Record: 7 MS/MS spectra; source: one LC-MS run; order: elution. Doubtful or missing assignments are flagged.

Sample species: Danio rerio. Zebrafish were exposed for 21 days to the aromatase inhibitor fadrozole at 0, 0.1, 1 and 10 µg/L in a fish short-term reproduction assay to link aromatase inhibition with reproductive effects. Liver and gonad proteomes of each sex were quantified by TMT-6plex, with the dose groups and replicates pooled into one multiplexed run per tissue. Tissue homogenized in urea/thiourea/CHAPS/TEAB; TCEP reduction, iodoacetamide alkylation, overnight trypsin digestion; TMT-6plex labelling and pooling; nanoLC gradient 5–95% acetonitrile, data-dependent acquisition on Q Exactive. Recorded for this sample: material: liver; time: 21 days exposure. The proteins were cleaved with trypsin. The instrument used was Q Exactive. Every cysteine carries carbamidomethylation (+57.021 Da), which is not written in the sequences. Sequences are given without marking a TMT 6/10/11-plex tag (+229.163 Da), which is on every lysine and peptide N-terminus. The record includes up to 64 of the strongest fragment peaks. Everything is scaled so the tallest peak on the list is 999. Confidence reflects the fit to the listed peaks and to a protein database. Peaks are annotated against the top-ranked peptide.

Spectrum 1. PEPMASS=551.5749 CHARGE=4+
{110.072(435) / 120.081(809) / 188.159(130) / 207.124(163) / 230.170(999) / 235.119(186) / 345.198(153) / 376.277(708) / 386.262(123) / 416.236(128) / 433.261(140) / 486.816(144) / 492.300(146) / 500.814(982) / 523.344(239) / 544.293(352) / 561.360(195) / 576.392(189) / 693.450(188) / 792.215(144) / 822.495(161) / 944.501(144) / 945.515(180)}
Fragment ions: 110.072 -> Imm-H, 120.081 -> Imm-F, 207.124 -> internal PH-CO, 230.170 -> tag ion, 235.119 -> internal PH, 376.277 -> y(1), 416.236 -> b(2), 492.300 -> b(5)-NH3(2+), 500.814 -> b(5)(2+), 523.344 -> y(2), 544.293 -> b(3), 693.450 -> y(4), 822.495 -> y(5)
Sequences that fit:
1. GEQVKPHFEGIFK, secure

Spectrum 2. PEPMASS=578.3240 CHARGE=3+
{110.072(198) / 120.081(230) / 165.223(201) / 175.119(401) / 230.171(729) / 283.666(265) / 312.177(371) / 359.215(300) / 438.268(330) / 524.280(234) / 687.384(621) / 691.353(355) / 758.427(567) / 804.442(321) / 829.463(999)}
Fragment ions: 175.119 -> y(1), 230.171 -> tag ion, 359.215 -> b(1), 687.384 -> b(4), 691.353 -> y(7), 758.427 -> b(5), 804.442 -> y(8), 829.463 -> b(6)
Sequences that fit:
1. EIQSAAVIGLGTMGR selected as M+1, secure

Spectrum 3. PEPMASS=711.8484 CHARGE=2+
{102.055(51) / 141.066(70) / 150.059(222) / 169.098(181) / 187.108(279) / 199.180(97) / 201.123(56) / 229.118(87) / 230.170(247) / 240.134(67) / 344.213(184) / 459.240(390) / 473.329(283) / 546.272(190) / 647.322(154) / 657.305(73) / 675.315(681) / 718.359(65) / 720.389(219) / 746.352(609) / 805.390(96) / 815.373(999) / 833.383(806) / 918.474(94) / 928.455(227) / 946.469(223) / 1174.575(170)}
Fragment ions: 102.055 -> Imm-E, 150.059 -> y(1), 201.123 -> internal SL, 229.118 -> internal ID, 230.170 -> tag ion, 344.213 -> b(1), 459.240 -> b(2), 546.272 -> b(3), 647.322 -> a(4), 657.305 -> b(4)-H2O, 675.315 -> b(4), 718.359 -> a(5), 746.352 -> b(5), 805.390 -> a(6), 815.373 -> b(6)-H2O, 833.383 -> b(6), 918.474 -> a(7), 928.455 -> b(7)-H2O, 946.469 -> b(7), 1174.575 -> b(9)
Sequences that fit:
1. NDSEASLIDVM, secure

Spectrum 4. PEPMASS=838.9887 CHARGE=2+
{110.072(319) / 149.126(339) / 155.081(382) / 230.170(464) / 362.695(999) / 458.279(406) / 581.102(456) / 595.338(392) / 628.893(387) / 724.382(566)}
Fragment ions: 110.072 -> Imm-H, 230.170 -> tag ion, 458.279 -> b(2), 595.338 -> b(3), 724.382 -> b(4)
Sequences that fit:
1. EVHEVLLPGLQTL, favoured

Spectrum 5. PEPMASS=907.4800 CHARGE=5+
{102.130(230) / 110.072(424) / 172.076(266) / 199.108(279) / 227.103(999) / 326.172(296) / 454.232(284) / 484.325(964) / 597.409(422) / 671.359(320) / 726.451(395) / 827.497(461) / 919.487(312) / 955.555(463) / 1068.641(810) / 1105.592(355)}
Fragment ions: 110.072 -> Imm-H, 199.108 -> internal PT, 227.103 -> internal PE, 326.172 -> internal VPE, 454.232 -> internal PEVQ, 484.325 -> y(4), 597.409 -> y(5), 726.451 -> y(6), 827.497 -> y(7), 955.555 -> y(8), 1068.641 -> y(9), 1105.592 -> b(8)
Sequences that fit:
1. ELGQMLGFPHPTVPVHHQYVVTGSVPEVQALQTELPVIR selected as M+1, outside chance
2. ELGQMLGFPHPTVPVHHQ[+0.9840]YVVTGSVPEVQALQTELPVIR, outside chance
3. ELGQMLGFPHPTVPVHHQYVVTGSVPEVQ[+0.9840]ALQTELPVIR, outside chance
A deamidated peptide is hard to tell from a heavier isotope of the unmodified one.

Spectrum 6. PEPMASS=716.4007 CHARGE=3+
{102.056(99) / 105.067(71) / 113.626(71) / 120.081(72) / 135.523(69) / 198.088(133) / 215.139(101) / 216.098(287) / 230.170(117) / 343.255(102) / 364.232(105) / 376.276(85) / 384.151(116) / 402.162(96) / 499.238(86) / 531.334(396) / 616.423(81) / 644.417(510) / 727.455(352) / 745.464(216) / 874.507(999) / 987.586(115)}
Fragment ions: 102.056 -> y(1)-H2O, 198.088 -> internal NT-H2O, 215.139 -> y(2)-H2O, 216.098 -> internal NT, 230.170 -> tag ion, 343.255 -> b(1), 402.162 -> internal DANT, 531.334 -> b(3), 616.423 -> a(4), 644.417 -> b(4), 727.455 -> b(5)-H2O, 745.464 -> b(5), 874.507 -> b(6), 987.586 -> b(7)
Sequences that fit:
1. ITSITELVDANTLVNTLT, probable

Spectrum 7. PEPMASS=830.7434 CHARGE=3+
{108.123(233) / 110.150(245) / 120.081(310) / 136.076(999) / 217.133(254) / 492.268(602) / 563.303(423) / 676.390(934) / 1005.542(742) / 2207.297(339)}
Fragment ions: 120.081 -> Imm-F, 136.076 -> Imm-Y, 492.268 -> b(2), 563.303 -> b(3), 676.390 -> b(4), 1005.542 -> b(7)
Sequences that fit:
1. FDALLTDPFLPCGSVIADYF, uncertain